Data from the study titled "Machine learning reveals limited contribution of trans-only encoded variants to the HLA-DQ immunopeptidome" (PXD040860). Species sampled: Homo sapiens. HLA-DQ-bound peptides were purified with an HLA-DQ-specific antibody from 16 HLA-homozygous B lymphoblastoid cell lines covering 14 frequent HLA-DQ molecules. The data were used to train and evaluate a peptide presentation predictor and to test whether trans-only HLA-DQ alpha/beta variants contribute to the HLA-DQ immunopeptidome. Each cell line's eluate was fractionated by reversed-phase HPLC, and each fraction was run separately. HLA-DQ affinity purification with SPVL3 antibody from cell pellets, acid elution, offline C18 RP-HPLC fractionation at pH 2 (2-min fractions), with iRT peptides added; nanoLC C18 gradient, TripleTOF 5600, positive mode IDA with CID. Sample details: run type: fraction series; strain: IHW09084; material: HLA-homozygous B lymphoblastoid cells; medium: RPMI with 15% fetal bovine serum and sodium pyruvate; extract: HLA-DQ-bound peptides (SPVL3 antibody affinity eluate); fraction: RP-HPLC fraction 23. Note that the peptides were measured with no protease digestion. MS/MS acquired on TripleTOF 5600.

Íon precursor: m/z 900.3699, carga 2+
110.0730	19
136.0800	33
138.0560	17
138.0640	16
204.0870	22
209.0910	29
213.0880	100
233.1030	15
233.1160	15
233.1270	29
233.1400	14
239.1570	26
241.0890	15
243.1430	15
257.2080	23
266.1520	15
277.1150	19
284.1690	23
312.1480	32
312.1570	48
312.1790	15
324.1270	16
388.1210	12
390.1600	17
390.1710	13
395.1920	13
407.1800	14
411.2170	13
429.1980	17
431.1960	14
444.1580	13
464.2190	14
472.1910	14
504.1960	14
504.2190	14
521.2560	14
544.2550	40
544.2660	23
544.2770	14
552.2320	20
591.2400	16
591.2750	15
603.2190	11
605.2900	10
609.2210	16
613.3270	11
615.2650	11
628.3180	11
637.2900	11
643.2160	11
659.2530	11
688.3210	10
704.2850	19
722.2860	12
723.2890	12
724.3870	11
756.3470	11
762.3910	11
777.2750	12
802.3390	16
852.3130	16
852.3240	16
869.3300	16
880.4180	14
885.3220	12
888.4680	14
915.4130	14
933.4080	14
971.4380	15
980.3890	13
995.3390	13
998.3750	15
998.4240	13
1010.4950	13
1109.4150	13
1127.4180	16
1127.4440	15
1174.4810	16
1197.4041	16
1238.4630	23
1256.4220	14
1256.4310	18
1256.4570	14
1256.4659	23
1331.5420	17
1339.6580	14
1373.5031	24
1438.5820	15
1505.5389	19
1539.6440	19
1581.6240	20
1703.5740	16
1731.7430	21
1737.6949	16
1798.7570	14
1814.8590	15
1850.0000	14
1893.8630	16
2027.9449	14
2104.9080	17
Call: M(ox)IENSMFEEEPDVVD
Confidence: 99%
Mods: oxidation on M1
Matched intensity: 15%
Bonds covered: 9 of 14
From protein: Leucyl-cystinyl aminopeptidase (LNPEP, Q9UIQ6)
Protein's organism: Homo sapiens
Order not shown by the fragments: M1-I2, F7-E8, P11-V13, V14-D15
Ion assignments: 233.1160 y2, 544.2660 y5, 802.3390 y7, 1539.6440 y13, 390.1710 b3, 504.2190 b4, 591.2400 b5, 722.2860 b6, 1127.4440 b9, 1256.4659 b10, 429.1980 y4-H2O, 704.2850 b6-H2O, 852.3240 b7-NH3, 980.3890 b8-H2O, 1109.4150 b9-H2O, 1238.4630 b10-H2O